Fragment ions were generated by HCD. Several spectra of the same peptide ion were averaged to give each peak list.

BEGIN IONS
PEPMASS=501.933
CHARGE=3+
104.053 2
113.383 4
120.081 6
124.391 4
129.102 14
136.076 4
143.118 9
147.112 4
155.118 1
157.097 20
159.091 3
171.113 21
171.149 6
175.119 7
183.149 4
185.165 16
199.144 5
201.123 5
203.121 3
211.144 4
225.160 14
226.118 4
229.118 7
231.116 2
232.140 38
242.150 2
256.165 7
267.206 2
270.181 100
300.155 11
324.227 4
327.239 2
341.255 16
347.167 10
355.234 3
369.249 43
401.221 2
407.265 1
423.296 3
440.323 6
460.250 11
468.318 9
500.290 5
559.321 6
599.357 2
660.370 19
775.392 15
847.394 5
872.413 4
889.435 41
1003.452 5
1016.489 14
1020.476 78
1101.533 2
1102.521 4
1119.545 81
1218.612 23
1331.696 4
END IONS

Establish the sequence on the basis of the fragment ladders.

Neutral mass 1502.777 Da (precursor m/z 501.933, 3+).

y ladder from the C-terminus, baseline water + proton = 19.018:
y1 175.119: +156.101 = R
y2 232.140: +57.021 = G
y3 347.167: +115.027 = D
y4 460.250: +113.083 = L/I
y5 559.321: +99.071 = V
y6 660.370: +101.049 = T
y7 775.392: +115.022 = D
y8 889.435: +114.043 = N
Taking the last y ion from MH+ leaves 614.35 = an open gap

In the b series, reading runs from the N-terminus and begins at a proton (1.007):
b 157.097: +156.090 = a mass that would fit R, or G + V
b 270.181: +113.084 = L/I
b 369.249: +99.068 = V
b 468.318: +99.069 = V

Given the precursor mass, the b ion at 468.318 and the y ion at 889.435 break bonds that are 147.04 apart: M(+15.99)

From these steps alone: {156.090}LVVM[Oxidation]NDTVLDGR. Each L may be isoleucine.

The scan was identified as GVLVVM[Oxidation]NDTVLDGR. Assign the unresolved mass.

156.090 = GV (calculated 156.090)
Its calculated mass is 1502.776 Da, and the precursor gives 1502.777.

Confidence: 0.99
Assigned peaks: 175.119 y1 | 232.140 y2 | 347.167 y3 | 460.250 y4 | 559.321 y5 | 660.370 y6 | 775.392 y7 | 889.435 y8 | 157.097 b2 | 270.181 b3 | 369.249 b4 | 468.318 b5 | 872.413 y8-NH3 | 129.102 a2 | 341.255 a4 | 440.323 a5 | 171.149 internal VV-CO | 199.144 internal VV | 201.123 internal TV | 229.118 internal LD | 104.053 immonium M